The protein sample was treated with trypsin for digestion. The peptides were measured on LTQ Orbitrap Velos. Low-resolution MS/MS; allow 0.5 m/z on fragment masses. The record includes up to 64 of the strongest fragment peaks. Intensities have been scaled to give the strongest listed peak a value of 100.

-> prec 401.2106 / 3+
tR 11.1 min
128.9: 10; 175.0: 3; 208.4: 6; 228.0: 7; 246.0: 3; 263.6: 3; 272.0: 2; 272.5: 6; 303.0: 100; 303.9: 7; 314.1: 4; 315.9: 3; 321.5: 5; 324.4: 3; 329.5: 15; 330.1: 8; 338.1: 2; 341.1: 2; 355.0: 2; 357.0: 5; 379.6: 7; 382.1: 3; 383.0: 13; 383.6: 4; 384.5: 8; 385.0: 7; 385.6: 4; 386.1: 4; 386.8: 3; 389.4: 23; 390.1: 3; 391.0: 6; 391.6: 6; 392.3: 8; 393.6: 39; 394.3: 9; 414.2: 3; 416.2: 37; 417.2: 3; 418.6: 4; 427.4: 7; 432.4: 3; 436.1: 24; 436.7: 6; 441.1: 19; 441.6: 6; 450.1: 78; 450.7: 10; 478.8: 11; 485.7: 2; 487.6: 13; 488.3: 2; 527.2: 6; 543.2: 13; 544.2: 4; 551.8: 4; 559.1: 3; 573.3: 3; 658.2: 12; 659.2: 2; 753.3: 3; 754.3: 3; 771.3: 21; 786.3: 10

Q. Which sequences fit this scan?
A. GSSAAGELLSRPG, fairly confident

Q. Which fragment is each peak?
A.
303.0,b4
450.1,y9++
393.6,b9++
416.2,y4
771.3,y7
786.3,b9
417.2,y4 isotope
485.7,y10++

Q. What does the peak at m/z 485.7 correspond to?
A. The identity of the m/z 485.7 peak is y10++: the last 10 residues (AAGELLSRPG), charge 2+.

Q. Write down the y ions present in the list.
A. y4, y7, y9 and y10.